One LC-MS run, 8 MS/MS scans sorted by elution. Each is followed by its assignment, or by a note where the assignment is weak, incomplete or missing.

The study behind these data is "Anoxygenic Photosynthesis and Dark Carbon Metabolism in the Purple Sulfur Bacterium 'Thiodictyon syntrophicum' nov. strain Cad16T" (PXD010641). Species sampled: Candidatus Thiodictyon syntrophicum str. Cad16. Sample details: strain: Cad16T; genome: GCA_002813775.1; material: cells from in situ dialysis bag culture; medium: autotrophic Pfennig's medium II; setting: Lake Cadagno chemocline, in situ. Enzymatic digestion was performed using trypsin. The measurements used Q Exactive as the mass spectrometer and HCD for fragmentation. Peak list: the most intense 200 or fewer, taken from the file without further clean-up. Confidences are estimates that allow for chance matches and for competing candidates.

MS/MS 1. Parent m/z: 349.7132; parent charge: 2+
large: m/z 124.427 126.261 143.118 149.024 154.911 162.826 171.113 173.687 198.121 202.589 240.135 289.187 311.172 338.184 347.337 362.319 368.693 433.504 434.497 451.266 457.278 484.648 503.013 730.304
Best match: unassigned

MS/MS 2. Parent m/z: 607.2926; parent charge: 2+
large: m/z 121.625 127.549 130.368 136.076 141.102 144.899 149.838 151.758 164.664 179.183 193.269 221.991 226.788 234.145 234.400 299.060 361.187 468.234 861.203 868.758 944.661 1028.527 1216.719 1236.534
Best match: no peptide assigned

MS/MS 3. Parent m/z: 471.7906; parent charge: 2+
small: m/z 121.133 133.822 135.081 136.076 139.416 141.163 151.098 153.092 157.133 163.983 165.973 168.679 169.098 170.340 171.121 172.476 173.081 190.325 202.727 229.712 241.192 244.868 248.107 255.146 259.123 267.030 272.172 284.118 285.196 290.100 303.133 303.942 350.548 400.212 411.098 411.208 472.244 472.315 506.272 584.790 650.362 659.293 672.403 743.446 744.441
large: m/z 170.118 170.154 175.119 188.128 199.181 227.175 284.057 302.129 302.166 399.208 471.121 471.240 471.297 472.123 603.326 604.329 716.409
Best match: LIIPAYPR
Reliability: fair, 75%
Fragment matches: y5 at 603.326, a2 at 199.181, b2 at 227.175, y5++ at 302.166, y6 at 716.409, y5 isotope at 604.329, y1 at 175.119, y2-NH3 at 255.146, internal PA at 169.098, y4 at 506.272, y2 at 272.172, imm. Y at 136.076

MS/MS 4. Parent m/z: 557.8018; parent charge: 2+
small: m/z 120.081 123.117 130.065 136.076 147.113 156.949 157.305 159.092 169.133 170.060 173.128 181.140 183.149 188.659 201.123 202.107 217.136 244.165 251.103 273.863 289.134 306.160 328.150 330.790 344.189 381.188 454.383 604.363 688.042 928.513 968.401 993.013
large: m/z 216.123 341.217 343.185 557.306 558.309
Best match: WFETPIPPK
Reliability: fair, 70%
Fragment matches: y3 at 341.217, imm. W at 159.092, imm. F at 120.081, y8 at 928.513, y2 at 244.165, a2 at 306.160, internal ETP at 328.150, y1 at 147.113

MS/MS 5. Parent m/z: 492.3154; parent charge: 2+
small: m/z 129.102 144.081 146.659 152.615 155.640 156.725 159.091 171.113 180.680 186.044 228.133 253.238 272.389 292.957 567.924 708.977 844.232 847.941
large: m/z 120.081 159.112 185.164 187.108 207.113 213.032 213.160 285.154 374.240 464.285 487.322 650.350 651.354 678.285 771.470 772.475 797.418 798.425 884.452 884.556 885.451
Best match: VLGNLLNLK
Reliability: fair, 75%
Fragment matches: a2 at 185.164, y7 at 771.470, y8 at 884.556, y3 at 374.240, y4 at 487.322, internal LGN at 285.154, y7 isotope at 772.475, b2 at 213.160, y1-H2O at 129.102

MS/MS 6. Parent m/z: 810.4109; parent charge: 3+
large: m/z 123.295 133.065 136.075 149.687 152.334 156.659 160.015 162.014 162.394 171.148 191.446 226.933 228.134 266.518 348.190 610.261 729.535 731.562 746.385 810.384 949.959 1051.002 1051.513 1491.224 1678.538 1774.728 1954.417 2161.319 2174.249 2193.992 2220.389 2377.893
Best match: unknown

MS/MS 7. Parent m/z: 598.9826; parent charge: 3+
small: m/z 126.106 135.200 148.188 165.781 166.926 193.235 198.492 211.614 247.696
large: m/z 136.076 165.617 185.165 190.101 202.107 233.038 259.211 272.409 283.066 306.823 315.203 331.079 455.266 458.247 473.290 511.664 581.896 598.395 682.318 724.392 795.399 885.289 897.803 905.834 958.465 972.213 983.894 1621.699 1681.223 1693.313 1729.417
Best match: IVVPDAELYLNEYTR
Reliability: good, 90%
PTMs: none
Species: Candidatus Thiodictyon
Residues whose order the peaks leave open: I1-E7, N11-R15
Fragment matches: y7 at 958.465, imm. Y at 136.076, y5 at 682.318, y6 at 795.399, a2 at 185.165, b7 at 724.392

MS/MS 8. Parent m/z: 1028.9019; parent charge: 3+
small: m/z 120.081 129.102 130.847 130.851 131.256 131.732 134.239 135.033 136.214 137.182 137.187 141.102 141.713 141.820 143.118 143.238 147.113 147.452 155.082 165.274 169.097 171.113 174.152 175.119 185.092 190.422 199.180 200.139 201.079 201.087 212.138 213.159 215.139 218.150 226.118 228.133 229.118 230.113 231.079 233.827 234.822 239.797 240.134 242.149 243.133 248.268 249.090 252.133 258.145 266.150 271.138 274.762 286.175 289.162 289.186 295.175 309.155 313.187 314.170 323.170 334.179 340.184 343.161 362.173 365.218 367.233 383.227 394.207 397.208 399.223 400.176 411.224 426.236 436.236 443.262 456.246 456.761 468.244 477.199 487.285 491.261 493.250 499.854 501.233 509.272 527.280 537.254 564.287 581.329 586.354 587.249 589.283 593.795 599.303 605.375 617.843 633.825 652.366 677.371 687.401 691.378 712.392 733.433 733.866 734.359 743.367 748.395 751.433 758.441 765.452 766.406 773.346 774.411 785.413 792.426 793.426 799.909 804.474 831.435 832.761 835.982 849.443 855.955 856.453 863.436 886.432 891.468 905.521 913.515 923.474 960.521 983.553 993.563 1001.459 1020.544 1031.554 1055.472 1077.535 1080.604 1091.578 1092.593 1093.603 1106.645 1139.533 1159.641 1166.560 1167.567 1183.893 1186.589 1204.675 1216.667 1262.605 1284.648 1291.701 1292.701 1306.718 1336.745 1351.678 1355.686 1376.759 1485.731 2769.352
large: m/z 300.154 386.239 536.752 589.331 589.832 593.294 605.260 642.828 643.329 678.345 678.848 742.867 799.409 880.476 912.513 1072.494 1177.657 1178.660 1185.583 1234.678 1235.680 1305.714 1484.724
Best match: LGAPLEAIAAQGINLM(+15.99)TLSLADTAQFGILR
Reliability: good, 90%
PTMs: oxidation on M16
Species: Candidatus Thiodictyon
Residues whose order the peaks leave open: L1-G2, P4-E6, A9-L18, F26-L29
Fragment matches: y10 at 1091.578, y9 at 1020.544, y12 at 1291.701, y8 at 905.521, b8 at 765.452, b2 at 171.113, y6 at 733.433, y12 isotope at 1292.701, y1 at 175.119, y7 at 804.474, b6 at 581.329, b7 at 652.366, y11 at 1204.675, y5 at 605.375, imm. F at 120.081, b3 at 242.149, a2 at 143.118